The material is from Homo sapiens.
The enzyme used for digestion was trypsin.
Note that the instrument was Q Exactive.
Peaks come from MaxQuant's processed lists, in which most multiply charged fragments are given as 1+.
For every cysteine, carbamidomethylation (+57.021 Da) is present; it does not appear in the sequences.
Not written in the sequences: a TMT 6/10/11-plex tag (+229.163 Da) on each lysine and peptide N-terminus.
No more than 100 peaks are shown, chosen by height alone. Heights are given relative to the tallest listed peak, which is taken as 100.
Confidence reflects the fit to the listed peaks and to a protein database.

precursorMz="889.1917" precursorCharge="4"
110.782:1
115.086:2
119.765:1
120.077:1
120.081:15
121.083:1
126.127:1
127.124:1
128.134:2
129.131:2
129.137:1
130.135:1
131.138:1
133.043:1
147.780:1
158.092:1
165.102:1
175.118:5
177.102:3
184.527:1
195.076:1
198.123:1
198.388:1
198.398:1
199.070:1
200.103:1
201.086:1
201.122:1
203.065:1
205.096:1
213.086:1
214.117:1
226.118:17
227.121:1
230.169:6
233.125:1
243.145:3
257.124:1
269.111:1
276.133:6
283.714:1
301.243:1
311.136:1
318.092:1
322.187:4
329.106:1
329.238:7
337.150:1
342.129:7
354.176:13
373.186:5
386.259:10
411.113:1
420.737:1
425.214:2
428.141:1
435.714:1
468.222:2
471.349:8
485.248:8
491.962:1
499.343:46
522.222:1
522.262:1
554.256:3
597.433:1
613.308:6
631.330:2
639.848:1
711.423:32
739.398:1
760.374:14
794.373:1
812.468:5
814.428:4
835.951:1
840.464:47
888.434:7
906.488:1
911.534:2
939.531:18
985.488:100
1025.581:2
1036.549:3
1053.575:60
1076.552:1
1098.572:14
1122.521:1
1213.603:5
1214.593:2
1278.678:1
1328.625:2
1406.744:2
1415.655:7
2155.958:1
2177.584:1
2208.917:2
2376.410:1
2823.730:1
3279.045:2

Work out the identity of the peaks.
y1+	175.118
y2+	322.187
y3+	485.248
y4+	613.308
y5+	760.374
y7+	985.488
y8+	1098.572
y9+	1213.603
y10+	1328.625
y11+	1415.655
b1+	329.238
b2+	386.259
b3+	499.343
b5+	711.423
b6+	840.464
b7+	939.531
b8+	1053.575
b10+	1278.678
b11+	1406.744
y1-NH3+	158.092
y3-NH3+	468.222
b8-NH3+	1036.549
a1+	301.243
a3+	471.349
a6+	812.468
a7+	911.534
a8+	1025.581
int(GF-CO)	177.102
int(PQ-CO)	198.123
int(QA)	200.103
int(AE)	201.086
int(SL)	201.122
int(SD)	203.065
int(GF)	205.096
int(PD)	213.086
int(VN)	214.117
int(PQ)	226.118
int(QQ)	257.124
int(FQ)	276.133
int(YF)	311.136
int(SDD)	318.092
int(PDE)	342.129
int(PQQ)	354.176
int(PQF)	373.186
int(PQQA)	425.214
int(PQQAE)	554.256
imm F	120.081
whole tag	230.169
tag reporter	126.127
tag reporter	127.124
tag reporter	128.134
tag reporter	129.131
tag reporter	129.137
tag reporter	130.135
tag reporter	131.138
imm F isotope	121.083
int(PQ) isotope	227.121

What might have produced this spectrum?
VGLPDEVNPQQAESLGFQSDDLPQFQYFR (0.99)